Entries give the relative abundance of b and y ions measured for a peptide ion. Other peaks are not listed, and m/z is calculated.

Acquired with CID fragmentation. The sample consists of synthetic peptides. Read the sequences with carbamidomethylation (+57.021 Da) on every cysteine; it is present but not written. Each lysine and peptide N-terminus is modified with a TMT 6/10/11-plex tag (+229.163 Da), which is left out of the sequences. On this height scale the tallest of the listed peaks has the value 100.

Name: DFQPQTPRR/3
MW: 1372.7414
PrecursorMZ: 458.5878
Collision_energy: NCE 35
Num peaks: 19
175.119 22 y1
214.640 5 y3(2+)
265.164 3 y4(2+)
329.193 1 y5(2+)
331.220 1 y2
345.197 42 b1
377.720 41 y6(2+)
428.273 29 y3
441.749 6 y7(2+)
492.266 30 b2
515.283 70 y8(2+)
529.320 16 y4
600.322 52 b8(2+)
620.324 100 b3
657.379 5 y5
717.377 1 b4
754.432 8 y6
845.435 4 b5
946.483 3 b6

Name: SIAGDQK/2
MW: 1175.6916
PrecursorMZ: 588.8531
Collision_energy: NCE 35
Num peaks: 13
317.202 13 b1
374.214 2 y5(2+)
376.276 31 y1
430.286 19 b2
501.323 21 b3
504.334 96 y2
558.345 25 b4
619.361 4 y3
673.372 100 b5
676.383 23 y4
747.420 27 y5
801.430 10 b6
860.504 13 y6

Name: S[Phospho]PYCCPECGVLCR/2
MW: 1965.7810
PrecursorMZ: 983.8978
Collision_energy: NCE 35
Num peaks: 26
335.150 1 y2
382.681 1 y6(2+)
397.169 32 b1
448.234 7 y3
495.728 1 y8(2+)
547.302 4 y4
575.744 2 y9(2+)
604.324 7 y5
655.759 3 y10(2+)
657.285 9 b3
737.291 3 y11(2+)
764.354 25 y6
785.817 6 y12(2+)
817.315 10 b4
893.397 7 y7
990.450 23 y8
1150.480 31 y9
1203.441 10 b7
1310.511 15 y10
1363.472 4 b8
1420.493 2 b9
1473.574 3 y11
1519.562 5 b10
1570.627 100 y12
1632.646 3 b11
1792.677 5 b12

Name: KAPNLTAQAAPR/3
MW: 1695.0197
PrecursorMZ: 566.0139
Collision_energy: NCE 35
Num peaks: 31
175.119 3 y1
272.172 9 y2
294.218 25 b1(2+)
329.736 32 b2(2+)
343.209 6 y3
357.698 2 y7(2+)
378.263 2 b3(2+)
414.246 15 y4
435.284 69 b4(2+)
491.826 48 b5(2+)
519.788 7 y10(2+)
542.305 67 y5
555.307 8 y11(2+)
577.869 22 b7(2+)
587.428 13 b1
613.342 30 y6
641.898 72 b8(2+)
658.465 11 b2
677.416 100 b9(2+)
712.935 89 b10(2+)
714.389 47 y7
755.518 1 b3
761.461 8 b11(2+)
827.473 14 y8
869.561 2 b4
941.516 4 y9
982.645 1 b5
1038.569 24 y10
1083.693 1 b6
1109.606 5 y11
1154.730 2 b7

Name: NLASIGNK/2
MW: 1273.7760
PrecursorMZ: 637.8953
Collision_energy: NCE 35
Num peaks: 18
330.716 2 y4(2+)
344.213 46 b1
374.232 2 y5(2+)
376.276 51 y1
409.750 7 y6(2+)
457.297 47 b2
466.292 2 y7(2+)
490.319 16 y2
528.334 55 b3
547.340 72 y3
615.366 100 b4
660.424 27 y4
728.450 22 b5
747.456 64 y5
785.472 16 b6
818.493 66 y6
899.515 17 b7
931.577 30 y7

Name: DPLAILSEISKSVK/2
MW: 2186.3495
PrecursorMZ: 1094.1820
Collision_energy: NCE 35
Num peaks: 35
345.197 13 b1
376.276 9 y1
442.250 2 b2
475.344 3 y2
555.334 10 b3
562.376 9 y3
624.900 2 y7(2+)
626.371 25 b4
668.416 2 y8(2+)
724.958 3 y9(2+)
739.455 23 b5
781.500 5 y10(2+)
813.498 3 b11(2+)
817.019 5 y11(2+)
852.539 19 b6
857.014 6 b12(2+)
873.561 1 y12(2+)
906.548 3 b13(2+)
919.634 10 y4
922.087 100 y13(2+)
939.571 6 b7
1006.666 27 y5
1068.614 8 b8
1119.750 15 y6
1181.698 8 b9
1248.793 9 y7
1268.730 3 b10
1335.825 29 y8
1448.909 27 y9
1561.993 10 y10
1625.988 4 b11
1633.030 5 y11
1713.020 2 b12
1812.088 4 b13
1843.167 17 y13

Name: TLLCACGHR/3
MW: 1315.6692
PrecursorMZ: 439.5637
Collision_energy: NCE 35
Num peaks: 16
156.593 4 y2(2+)
175.119 9 y1
265.119 17 y4(2+)
300.637 13 y5(2+)
312.178 17 y2
331.218 17 b1
369.199 65 y3
380.652 33 y6(2+)
444.302 41 b2
529.230 93 y4
557.386 100 b3
571.786 15 b8(2+)
600.267 93 y5
717.417 20 b4
760.298 19 y6
788.454 17 b5

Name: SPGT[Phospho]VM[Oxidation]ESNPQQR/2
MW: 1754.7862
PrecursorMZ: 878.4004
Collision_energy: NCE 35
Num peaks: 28
303.178 10 y2
317.202 86 b1
365.186 6 y6(2+)
414.255 23 b2
429.707 4 y7(2+)
431.236 5 y3
471.276 16 b3
503.225 3 y8(2+)
528.289 89 y4
642.332 43 y5
643.266 25 y10(2+)
652.290 25 b4
671.776 54 y11(2+)
720.303 67 y12(2+)
729.364 69 y6
751.359 26 b5
858.406 41 y7
898.394 2 b6
1005.442 65 y8
1027.437 20 b7
1104.510 100 y9
1114.469 4 b8
1228.512 40 b9
1285.524 4 y10
1325.565 4 b10
1342.546 54 y11
1439.599 77 y12
1581.682 10 b12

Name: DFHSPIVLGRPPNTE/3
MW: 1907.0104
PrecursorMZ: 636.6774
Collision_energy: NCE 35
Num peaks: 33
249.108 2 y2
315.166 3 b3(2+)
345.197 18 b1
358.682 16 b4(2+)
407.208 9 b5(2+)
442.235 2 y8(2+)
460.204 2 y4
463.750 72 b6(2+)
492.266 11 b2
513.284 47 b7(2+)
548.311 3 y10(2+)
557.257 33 y5
569.827 30 b8(2+)
596.838 18 y11(2+)
598.337 9 b9(2+)
640.354 2 y12(2+)
676.388 34 b10(2+)
708.883 2 y13(2+)
713.358 8 y6
716.357 49 b4
724.914 3 b11(2+)
770.379 100 y7
773.441 8 b12(2+)
782.418 15 y14(2+)
813.409 2 b5
830.462 11 b13(2+)
880.986 2 b14(2+)
883.463 56 y8
926.493 2 b6
982.532 43 y9
1025.562 1 b7
1095.616 5 y10
1192.668 7 y11